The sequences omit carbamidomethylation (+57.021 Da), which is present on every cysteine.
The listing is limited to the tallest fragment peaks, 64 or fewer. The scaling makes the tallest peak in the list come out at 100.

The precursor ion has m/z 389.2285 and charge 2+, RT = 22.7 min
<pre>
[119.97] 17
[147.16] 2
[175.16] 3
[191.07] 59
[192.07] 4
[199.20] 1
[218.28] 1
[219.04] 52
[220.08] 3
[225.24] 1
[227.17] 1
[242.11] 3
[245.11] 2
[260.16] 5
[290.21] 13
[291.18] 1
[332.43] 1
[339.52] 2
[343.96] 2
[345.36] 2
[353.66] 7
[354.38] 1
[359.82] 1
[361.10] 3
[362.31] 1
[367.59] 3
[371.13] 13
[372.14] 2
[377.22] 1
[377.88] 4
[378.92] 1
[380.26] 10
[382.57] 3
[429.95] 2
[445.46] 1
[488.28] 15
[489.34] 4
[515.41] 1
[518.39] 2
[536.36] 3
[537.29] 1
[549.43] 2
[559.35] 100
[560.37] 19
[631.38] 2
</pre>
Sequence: AFAVELK, probability 95%
PTMs: none | Chemical formula: C37H60N8O10 | Cleavages seen: 5 of 6 | Observed mass: 776.442 Da | Order not shown by the fragments: V4-E5
Matched peaks: {"119.97": "imm(F)", "147.16": "y1+", "191.07": "a2+", "219.04": "b2+", "242.11": "y2-H2O+", "260.16": "y2+", "290.21": "b3+", "353.66": "y6++", "371.13": "b4-H2O+", "380.26": "parent-H2O++", "488.28": "y4+", "489.34": "y4+ isotope", "518.39": "b5+", "559.35": "y5+", "560.37": "y5+ isotope"}

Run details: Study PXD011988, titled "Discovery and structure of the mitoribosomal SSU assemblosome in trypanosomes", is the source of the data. Organism of origin: Trypanosoma brucei brucei TREU927. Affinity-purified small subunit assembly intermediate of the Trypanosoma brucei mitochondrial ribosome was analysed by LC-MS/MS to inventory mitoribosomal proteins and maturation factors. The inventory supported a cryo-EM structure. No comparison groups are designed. The sample: strain: TREU927; material: affinity-purified mitoribosomal small subunit assembly intermediate. The protease used was trypsin. Instrument for these spectra: LTQ Orbitrap Elite. Fragments were measured at unit resolution, so match them within 0.5 m/z.